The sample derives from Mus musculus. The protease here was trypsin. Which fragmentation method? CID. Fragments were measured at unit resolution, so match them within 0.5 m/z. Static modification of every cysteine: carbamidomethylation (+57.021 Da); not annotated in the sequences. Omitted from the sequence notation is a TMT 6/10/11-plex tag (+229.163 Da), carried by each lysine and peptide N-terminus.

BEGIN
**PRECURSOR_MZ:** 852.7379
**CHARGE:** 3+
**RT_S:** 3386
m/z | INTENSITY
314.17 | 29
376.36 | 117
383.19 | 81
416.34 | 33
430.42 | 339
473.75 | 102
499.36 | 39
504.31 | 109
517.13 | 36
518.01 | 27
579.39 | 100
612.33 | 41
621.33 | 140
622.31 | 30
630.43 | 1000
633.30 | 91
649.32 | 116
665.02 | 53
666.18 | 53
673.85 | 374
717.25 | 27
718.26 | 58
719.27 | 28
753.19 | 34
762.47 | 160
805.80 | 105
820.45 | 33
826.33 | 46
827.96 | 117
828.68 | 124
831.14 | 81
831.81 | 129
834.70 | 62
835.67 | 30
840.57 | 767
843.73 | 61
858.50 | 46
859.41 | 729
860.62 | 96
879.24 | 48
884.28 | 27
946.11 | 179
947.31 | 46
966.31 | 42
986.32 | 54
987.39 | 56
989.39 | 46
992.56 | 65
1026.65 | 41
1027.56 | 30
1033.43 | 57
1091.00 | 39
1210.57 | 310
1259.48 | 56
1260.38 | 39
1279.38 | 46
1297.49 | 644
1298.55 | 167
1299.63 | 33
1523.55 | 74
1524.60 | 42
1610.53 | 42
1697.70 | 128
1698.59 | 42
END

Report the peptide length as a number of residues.
19 residues long.

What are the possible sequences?
#1 SVYSGQDDESPESSPEEQK, probability 0.99

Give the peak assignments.
ion	m/z
y1	376.36
b2	416.34
y5(2+)	430.42
y6(2+)	473.75
y2	504.31
b3	579.39
y9-H2O(2+)	621.33
y9(2+)	630.43
y3	633.30
b10(2+)	649.32
b4	666.18
y10(2+)	673.85
y4 or b12(2+)	762.47
b13(2+)	805.80
b14-H2O(2+)	840.57
y5	859.41
y15(2+)	946.11
b7	966.31
y16(2+)	989.39
y7	1033.43
b18(2+)	1091.00
b9	1210.57
y9	1259.48
y9 iso1	1260.38
b10	1297.49
b10 iso1	1298.55
b12	1523.55
b12 iso1	1524.60
b13	1610.53
b14	1697.70
b14 iso1	1698.59

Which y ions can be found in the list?
y1, y2, y3, y5, y6, y7, y9, y10, y15 and y16.